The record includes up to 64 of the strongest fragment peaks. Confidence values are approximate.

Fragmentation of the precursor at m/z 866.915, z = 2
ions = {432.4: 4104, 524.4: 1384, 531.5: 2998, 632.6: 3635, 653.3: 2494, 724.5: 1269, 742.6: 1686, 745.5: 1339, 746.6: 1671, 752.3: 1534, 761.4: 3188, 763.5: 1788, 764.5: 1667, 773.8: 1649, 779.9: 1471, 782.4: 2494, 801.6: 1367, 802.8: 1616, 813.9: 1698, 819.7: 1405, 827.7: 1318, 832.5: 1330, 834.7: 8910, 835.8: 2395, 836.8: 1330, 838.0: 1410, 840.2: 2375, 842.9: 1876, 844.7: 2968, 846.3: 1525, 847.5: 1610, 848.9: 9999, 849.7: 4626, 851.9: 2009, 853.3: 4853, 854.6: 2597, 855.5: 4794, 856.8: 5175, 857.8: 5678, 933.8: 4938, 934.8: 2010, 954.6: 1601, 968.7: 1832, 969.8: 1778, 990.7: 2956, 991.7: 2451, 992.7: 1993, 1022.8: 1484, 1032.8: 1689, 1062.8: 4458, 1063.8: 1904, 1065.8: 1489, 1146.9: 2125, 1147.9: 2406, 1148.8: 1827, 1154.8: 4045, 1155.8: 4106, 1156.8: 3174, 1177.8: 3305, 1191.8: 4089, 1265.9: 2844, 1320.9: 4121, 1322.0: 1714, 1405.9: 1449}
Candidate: EPSVEEEATETVSAVR
Posterior probability: 99%
Formula: C71H117N19O31
Intensity explained: 29%
Backbone bonds with an ion: 9 of 15
Protein: Elongation factor Ts (SELMODRAFT_40704, D8T3V5)
Location: 281-296
Neutral mass: 1731.815 Da
Order not shown by the fragments: P2-V4, A8-T9, S13-R16
Explained peaks: 432.4 [y4] | 524.4 [b5-18] | 531.5 [y5] | 632.6 [y6] | 761.4 [y7] | 802.8 [y15^2] | 844.7 [y8-18] | 857.8 [p-18^2] | 933.8 [y9] | 934.8 [y9 isotope] | 954.6 [b9-18] | 1062.8 [y10] | 1063.8 [y10 isotope] | 1191.8 [y11] | 1320.9 [y12] | 1322.0 [y12 isotope]

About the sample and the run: The sample analysed here came from Selaginella moellendorffii. Experimental condition: run type: fraction series; material: green tissue; extract: native protein extract, size exclusion chromatography; fraction: SEC fraction 04. The protease used was trypsin. Acquisition instrument: Orbitrap Fusion Lumos. Fragment masses are of low resolution, good to about 0.5 m/z.